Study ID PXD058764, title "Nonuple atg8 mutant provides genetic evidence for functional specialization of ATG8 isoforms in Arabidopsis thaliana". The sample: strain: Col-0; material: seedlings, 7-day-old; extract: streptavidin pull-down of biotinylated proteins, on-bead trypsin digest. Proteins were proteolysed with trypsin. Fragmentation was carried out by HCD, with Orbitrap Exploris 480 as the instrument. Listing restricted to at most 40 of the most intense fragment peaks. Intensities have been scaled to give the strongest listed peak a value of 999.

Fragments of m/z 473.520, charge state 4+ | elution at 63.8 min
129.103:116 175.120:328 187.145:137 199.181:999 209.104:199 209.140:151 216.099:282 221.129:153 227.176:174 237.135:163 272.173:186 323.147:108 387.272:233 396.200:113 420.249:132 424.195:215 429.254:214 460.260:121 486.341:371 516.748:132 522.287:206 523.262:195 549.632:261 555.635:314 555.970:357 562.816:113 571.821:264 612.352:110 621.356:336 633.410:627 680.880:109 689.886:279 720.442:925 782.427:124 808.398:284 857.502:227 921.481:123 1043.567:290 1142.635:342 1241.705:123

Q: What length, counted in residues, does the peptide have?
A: Residues: 17.

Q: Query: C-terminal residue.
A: R (arginine).

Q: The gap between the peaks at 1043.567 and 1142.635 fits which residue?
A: The gap equals 99.068 and corresponds to valine (V), which has a residue mass of 99.068.

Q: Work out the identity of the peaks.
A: 199.181 a(2); 720.442 y(6); 633.410 y(5); 486.341 y(4); 555.970 y(15)^3+ M+1; 1142.635 y(10); 621.356 y(11)^2+; 175.120 y(1); 555.635 y(15)^3+; 1043.567 y(9); 216.099 internal TN; 689.886 y(12)^2+; 571.821 y(10)^2+; 387.272 y(3); 857.502 y(7); 424.195 internal TNAH; 429.254 y(7)^2+; 522.287 y(9)^2+; 209.104 internal AH; 227.176 b(2); 237.135 internal HV; 209.140 internal HV-CO; 420.249 y(7)-H2O^2+; 782.427 y(14)^2+; 1241.705 y(11); 460.260 y(12)^3+; 562.816 y(10)-H2O^2+; 612.352 y(11)-H2O^2+; 680.880 y(12)-H2O^2+; 323.147 internal NAH

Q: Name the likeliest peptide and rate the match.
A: IITNAHVVADHSFVLVR [0.99]

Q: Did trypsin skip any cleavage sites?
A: There are none.

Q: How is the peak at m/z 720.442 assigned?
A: It is y(6) at m/z 720.442: the last 6 residues (SFVLVR), charge 1+.